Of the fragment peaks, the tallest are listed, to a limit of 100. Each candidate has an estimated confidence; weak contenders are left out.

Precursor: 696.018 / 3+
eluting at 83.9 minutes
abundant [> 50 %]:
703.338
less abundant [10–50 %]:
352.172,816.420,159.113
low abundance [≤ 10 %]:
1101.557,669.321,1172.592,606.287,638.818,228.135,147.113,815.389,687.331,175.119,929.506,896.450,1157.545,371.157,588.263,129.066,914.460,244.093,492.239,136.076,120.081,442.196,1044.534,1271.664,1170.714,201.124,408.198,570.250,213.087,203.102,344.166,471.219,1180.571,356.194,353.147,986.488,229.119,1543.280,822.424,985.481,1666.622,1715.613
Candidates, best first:
  ETTGAQVQVAGDLLPNSTER | 99%
Modifications: none
Elemental formula: C86H144N26O34
Intensity explained: 80%
Cleavages seen: 12 of 19
Organism: Homo sapiens
Order not fixed by the main ion series: E1-Q6, S17-E19
Ion assignments: {"int. GA": 129.066, "y1": 175.119, "int. DL-CO": 201.124, "a2": 203.102, "b2-H2O": 213.087, "int. QV": 228.135, "int. DL": 229.119, "int. AGD": 244.093, "y6^2": 352.172, "int. QVQ": 356.194, "b4-H2O": 371.157, "b5-H2O": 442.196, "y4": 492.239, "b6-H2O": 570.250, "b6": 588.263, "y5": 606.287, "b7-H2O": 669.321, "b7": 687.331, "y6": 703.338, "b8": 815.389, "y7": 816.420, "b9-H2O": 896.450, "b9": 914.460, "y8": 929.506, "y9": 1044.534, "y10": 1101.557, "b12": 1157.545, "y11": 1172.592, "y12": 1271.664}

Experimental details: The sample material stems from Homo sapiens. Recorded for this sample: strain: MDA-MB-231; material: cell lysate; extract: RNA pull-down with biotinylated antisense probe, on-bead tryptic digest. Peptides were generated by digestion with trypsin. Note that the data were acquired on Orbitrap Exploris 480 with HCD fragmentation.